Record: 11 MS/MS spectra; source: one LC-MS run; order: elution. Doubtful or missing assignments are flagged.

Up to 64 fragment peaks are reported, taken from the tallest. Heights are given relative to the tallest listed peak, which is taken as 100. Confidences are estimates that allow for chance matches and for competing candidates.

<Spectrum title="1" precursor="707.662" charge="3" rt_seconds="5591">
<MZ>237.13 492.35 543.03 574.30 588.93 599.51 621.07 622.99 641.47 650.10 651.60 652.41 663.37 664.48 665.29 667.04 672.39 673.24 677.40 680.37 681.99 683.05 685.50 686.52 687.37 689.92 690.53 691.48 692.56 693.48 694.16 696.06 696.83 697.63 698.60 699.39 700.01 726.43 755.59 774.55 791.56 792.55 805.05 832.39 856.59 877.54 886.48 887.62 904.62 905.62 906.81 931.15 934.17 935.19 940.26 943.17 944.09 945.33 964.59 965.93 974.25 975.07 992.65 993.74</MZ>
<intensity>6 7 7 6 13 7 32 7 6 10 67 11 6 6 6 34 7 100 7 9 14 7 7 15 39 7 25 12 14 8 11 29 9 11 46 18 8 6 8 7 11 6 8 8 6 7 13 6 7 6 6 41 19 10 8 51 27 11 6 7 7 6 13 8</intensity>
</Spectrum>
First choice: HVINFDLPSDIEEYVHR plus a calcium ion in place of two protons (+37.947 Da), site not determined
Assignment confidence: high, 90%
Marked peaks:
y15^2	943.17
y11^2	698.60
y15-H2O^2	934.17
y16^2	992.65
b10^2	588.93
y14^2	886.48
y6	832.39
b13^2	774.55
b6	726.43
b2	237.13
y4	574.30

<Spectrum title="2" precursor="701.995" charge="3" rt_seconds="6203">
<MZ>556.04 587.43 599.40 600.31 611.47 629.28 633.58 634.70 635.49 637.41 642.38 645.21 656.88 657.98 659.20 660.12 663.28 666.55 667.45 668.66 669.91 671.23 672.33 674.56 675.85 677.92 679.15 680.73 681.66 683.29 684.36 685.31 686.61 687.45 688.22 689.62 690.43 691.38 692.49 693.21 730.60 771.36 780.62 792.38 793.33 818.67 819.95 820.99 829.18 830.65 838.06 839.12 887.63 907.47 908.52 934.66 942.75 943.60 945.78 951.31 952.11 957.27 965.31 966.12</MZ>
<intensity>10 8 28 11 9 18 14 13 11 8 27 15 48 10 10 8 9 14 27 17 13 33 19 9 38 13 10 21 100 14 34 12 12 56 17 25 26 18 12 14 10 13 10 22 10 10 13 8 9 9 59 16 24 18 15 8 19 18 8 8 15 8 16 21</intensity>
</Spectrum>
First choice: TTQVPQYILDDFIQNDR with a calcium ion in place of two protons (+37.947 Da); the site is not settled
Assignment confidence: low, 40%
Marked peaks:
y13^2	838.06
b11^2	656.88
b10^2	599.40
y14^2	887.63
y6	792.38
y7	907.47
y5	645.21
y6 isotope	793.33
y9^2	587.43
b6-H2O	637.41

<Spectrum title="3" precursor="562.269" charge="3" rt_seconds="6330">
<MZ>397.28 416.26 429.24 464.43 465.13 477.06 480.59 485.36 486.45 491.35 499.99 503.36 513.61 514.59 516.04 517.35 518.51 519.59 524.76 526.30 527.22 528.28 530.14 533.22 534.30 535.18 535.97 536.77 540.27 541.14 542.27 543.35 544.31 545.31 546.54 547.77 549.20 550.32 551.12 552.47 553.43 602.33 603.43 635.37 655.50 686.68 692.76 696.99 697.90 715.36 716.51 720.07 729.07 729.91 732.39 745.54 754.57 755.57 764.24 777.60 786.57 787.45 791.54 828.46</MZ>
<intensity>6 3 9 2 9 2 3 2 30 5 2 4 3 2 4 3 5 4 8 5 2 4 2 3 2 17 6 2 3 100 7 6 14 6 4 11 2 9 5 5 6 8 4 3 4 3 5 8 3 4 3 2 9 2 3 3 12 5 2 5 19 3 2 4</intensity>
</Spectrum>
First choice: IDM(ox)NLTDLLGELQR with a calcium ion in place of two protons (+37.947 Da); the site is not settled
Assignment confidence: high, 90%
Marked peaks:
y13^2	786.57
y12^2	729.07
b7^2	429.24
y5	602.33
y6	715.36
y7	828.46
y3	416.26

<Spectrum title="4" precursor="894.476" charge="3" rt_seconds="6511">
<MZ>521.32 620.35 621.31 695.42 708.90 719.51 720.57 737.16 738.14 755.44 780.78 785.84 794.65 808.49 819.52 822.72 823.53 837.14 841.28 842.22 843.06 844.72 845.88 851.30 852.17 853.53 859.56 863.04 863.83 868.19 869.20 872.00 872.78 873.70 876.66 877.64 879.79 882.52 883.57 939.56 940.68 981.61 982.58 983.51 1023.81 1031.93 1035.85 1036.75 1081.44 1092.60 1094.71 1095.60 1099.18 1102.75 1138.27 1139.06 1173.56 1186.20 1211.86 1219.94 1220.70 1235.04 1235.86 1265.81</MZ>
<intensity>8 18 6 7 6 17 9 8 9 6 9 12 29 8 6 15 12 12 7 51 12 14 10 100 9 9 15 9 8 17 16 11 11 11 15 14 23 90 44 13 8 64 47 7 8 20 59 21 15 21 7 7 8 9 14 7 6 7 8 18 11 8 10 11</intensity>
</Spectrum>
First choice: LVEGILH(cam)APDAGWGNLVYVVNYPK
Assignment confidence: low, 40%
Other contenders: (cam)-LVEGILHAPDAGWGNLVYVVNYPK - very low, 20%; LVE(cam)GILHAPDAGWGNLVYVVNYPK - very low, 10%
Marked peaks (best match):
b16^2	851.30
y7	882.52
y8	981.61
b16-H2O^2	842.22
y8 isotope	982.58
y7 isotope	883.57
b15^2	794.65
b19^2	1031.93
b22^2	1219.94
y5	620.35
y6	719.51
b20^2	1081.44
b21^2	1138.27
y11	1265.81
b10	1102.75
y6 isotope	720.57
y22^2	1235.04
y4	521.32
y9	1094.71
b13^2	708.90
b11	1173.56
b7	819.52
y5 isotope	621.31

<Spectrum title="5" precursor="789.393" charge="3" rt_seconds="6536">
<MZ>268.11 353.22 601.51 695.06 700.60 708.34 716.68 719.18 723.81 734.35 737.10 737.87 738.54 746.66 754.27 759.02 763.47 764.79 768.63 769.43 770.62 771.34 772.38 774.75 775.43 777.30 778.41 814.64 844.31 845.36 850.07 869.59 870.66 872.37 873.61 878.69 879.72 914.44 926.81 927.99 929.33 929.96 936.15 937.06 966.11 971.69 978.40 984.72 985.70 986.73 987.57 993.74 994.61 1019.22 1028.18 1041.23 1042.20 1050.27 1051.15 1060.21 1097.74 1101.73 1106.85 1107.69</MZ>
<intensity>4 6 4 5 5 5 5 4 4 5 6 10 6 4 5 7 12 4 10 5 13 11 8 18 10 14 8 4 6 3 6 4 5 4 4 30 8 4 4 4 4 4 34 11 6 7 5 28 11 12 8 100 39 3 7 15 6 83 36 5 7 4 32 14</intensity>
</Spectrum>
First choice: GPLLDDGALLQAVSAGAASPEFTK plus a potassium ion in place of a proton (+37.956 Da), site not determined
Assignment confidence: low, 40%
Marked peaks:
y20^2	993.74
y21^2	1050.27
y19^2	936.15
y22^2	1106.85
y20-H2O^2	984.72
y21-H2O^2	1041.23
b8	777.30
b21^2	986.73
b8 isotope	778.41
y10	978.40
y6	708.34
b3	268.11
b9-H2O	872.37

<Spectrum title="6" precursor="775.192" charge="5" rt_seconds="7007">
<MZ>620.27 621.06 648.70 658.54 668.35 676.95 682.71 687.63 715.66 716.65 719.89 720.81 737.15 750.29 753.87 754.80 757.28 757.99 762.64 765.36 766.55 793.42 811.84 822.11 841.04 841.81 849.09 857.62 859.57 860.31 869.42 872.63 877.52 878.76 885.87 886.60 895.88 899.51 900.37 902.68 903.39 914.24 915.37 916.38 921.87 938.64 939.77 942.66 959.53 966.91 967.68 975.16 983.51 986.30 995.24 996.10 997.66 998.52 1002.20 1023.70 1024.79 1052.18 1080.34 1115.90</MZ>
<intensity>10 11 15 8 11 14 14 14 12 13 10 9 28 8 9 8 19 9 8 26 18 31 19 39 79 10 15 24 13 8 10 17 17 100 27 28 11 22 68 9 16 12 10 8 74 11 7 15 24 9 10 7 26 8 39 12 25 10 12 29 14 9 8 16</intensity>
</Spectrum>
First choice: DYIHINIGALELSANHNILQIVDVC(cam)H(cam)DVEKDEK
Assignment confidence: very low, 25%
Other contenders: DYIHINIGALELSANHNILQIVDVC(cam)HD(cam)VEKDEK - very low, 10%; DYIHINIGALELSANHNILQIVDVC(cam)HDVE(cam)KDEK - very low, 10%; DYIHINIGALELSANHNILQIVDVC(cam)HDVEKDE(cam)K - very low, 10%
Marked peaks (best match):
y22^3	878.76
y21^3	841.04
y23^3	921.87
b18^2	995.24
y13^2	822.11
b9	997.66
b17^2	938.64
b9 isotope	998.52
b7	869.42
y10^2	658.54

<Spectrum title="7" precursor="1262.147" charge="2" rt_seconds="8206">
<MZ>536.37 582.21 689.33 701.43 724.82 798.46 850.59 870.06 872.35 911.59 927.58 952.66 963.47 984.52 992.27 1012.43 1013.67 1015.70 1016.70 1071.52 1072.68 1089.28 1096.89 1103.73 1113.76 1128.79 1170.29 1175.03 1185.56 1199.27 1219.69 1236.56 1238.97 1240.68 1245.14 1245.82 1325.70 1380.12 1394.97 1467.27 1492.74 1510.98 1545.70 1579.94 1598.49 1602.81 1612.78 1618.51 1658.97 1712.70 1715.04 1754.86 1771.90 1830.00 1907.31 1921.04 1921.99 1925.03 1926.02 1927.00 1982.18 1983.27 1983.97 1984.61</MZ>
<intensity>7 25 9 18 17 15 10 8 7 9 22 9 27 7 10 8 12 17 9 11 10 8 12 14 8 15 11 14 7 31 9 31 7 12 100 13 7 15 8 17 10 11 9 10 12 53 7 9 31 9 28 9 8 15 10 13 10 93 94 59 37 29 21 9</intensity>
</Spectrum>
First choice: (cam)-QGLSGVPILSEEELSLLDEFYK
Assignment confidence: very low, 35%
Marked peaks:
y16 isotope	1926.02
y16	1925.03
y14	1715.04
y16^2	963.47
b6-NH3	582.21
y7	927.58
y5	701.43
b18-NH3	1921.04
b15-NH3	1579.94
b18-NH3 isotope	1921.99
b14-NH3	1492.74
y17^2	1012.43

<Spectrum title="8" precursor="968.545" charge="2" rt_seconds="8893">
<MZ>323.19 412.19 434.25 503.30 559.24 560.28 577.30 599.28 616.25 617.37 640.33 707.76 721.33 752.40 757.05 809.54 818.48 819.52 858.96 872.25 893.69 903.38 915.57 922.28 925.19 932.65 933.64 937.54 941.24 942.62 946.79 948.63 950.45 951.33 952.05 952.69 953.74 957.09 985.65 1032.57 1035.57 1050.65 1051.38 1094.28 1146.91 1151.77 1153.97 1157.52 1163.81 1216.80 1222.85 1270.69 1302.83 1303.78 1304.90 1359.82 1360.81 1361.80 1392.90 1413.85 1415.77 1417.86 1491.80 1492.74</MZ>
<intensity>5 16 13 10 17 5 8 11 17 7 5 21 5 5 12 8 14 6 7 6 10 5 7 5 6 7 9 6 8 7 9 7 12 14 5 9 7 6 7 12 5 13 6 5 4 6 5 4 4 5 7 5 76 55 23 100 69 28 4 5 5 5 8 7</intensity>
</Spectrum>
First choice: TGAFSIPVIQIVYE(cam)TLK
Assignment confidence: very low, 35%
Marked peaks:
y11	1359.82
y11 isotope	1360.81
b6-H2O	559.24
y8	1050.65
y8-H2O	1032.57
b6	577.30
y6	809.54
b6-H2O isotope	560.28
y9	1163.81

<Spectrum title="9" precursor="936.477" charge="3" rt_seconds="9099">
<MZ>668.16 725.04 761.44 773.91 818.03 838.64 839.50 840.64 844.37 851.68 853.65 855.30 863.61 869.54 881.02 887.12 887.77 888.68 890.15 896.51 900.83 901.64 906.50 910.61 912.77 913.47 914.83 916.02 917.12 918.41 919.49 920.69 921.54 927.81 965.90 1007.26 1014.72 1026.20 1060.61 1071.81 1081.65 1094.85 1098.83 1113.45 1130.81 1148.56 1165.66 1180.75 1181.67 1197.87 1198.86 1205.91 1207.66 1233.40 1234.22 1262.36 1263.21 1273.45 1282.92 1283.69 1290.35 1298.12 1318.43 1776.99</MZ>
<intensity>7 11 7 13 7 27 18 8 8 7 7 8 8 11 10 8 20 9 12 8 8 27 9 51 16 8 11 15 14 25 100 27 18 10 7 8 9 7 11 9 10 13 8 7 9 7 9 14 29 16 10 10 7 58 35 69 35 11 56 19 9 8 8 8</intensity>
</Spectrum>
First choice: (cam)-VQYTAYEEGVHLVEVLYDEVAVPK
Assignment confidence: moderate, 70%
Marked peaks:
y22^2	1262.36
b21^2	1233.40
b22^2	1282.92
b14^2	838.64
b10 or b20^2	1197.87
b7	912.77
y21^2 or b10-NH3	1180.75
y19^2	1094.85
b9-NH3	1081.65
b9	1098.83
b17^2	1026.20
b11^2	668.16

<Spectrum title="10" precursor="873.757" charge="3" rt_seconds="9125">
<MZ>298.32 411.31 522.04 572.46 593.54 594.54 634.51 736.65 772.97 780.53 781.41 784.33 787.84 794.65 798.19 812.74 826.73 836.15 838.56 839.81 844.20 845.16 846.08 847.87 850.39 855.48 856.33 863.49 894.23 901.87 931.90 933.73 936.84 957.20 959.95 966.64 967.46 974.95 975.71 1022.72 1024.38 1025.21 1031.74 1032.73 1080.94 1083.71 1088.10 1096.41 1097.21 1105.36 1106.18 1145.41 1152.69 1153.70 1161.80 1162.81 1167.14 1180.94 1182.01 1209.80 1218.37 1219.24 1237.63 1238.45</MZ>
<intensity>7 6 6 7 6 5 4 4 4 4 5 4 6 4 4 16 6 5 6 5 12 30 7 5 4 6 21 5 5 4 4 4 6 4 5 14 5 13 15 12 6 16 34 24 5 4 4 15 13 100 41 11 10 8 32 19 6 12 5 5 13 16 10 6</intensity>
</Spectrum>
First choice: SPLIFLYVVDTC(cam)LEEDDLQALK + a calcium ion in place of two protons (+37.947 Da) (site open)
Assignment confidence: low, 40%
Marked peaks:
y18^2	1105.36
y17^2	1031.74
y19^2	1161.80
b14^2	845.16
y20^2	1218.37
y16^2	974.95
b20^2	1180.94
y17-H2O^2	1022.72
y14^2	844.20
b19^2	1145.41
y19-H2O^2	1152.69
y5	572.46
b3	298.32
b4	411.31
y7-H2O	784.33
b8	933.73
b13^2	780.53

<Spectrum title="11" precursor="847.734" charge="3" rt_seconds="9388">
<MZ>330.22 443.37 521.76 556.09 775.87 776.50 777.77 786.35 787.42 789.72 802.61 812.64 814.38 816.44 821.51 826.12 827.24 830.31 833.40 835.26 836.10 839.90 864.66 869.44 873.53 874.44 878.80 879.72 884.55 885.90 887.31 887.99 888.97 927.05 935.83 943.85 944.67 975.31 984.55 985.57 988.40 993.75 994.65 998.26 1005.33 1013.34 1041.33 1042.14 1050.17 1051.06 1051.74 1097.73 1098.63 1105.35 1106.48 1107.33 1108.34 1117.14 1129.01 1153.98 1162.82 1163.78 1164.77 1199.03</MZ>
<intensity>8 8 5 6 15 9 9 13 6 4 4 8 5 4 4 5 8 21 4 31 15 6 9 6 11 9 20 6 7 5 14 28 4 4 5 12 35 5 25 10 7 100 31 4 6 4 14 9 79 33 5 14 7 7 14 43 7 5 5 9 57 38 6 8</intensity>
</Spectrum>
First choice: TDLLIVLSDVEGLFDSPPGSDDAK plus a calcium ion in place of two protons (+37.947 Da), site not determined
Assignment confidence: low, 40%
Marked peaks:
y19^2	993.75
y20^2	1050.17
b22^2	1162.82
b10	1107.33
b15^2	835.26
y19-H2O^2	984.55
y21-H2O^2	1097.73
y21^2	1106.48
y17^2	887.31
y8	786.35
y18^2	943.85
y9	873.53
b14^2	777.77
b4	443.37
b3	330.22
b10 isotope	1108.34
y10	988.40
b16-H2O^2	869.44
y8 isotope	787.42
b17^2	927.05

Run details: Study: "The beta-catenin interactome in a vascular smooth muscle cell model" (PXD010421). Biological source: Rattus norvegicus. Peptides were produced with trypsin as the protease. Fragment spectra were generated by CID and measured on LTQ Orbitrap Elite. Fragment m/z values are accurate only to about 0.5.